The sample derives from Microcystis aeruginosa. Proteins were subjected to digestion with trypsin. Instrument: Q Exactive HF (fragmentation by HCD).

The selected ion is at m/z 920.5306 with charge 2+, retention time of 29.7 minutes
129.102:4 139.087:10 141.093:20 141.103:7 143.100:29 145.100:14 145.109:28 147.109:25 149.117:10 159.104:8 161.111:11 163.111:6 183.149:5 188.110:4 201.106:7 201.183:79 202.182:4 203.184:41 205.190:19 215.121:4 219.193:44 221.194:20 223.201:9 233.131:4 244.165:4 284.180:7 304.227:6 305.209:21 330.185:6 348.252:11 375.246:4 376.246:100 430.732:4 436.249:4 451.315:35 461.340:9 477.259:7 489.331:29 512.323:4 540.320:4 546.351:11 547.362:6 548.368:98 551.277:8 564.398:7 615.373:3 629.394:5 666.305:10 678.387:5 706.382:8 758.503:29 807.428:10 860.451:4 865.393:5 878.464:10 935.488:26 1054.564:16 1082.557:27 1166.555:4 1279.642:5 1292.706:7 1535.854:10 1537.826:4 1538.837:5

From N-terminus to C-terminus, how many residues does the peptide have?
12 residues in total.

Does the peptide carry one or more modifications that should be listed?
Yes. Modification entry: an iTRAQ 8-plex tag on the N-terminus, carbamidomethylation on C4 and an iTRAQ 8-plex tag on K12.

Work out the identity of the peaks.
451.32 y1; 548.37 y2; 758.50 y4; 376.25 b1; 489.33 b2; 546.35 b3; 706.38 b4; 807.43 b5; 878.46 b6; 935.49 b7; 1082.56 b8; 860.45 b6-H2O; 348.25 a1; 461.34 a2; 678.39 a4; 1054.56 a8; 305.21 tag ion

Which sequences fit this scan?
- [iTRAQ8plex]-AIGC[Carbamidomethyl]TAGFPLPK[iTRAQ8plex]: 0.99

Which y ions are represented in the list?
y1, y2 and y4.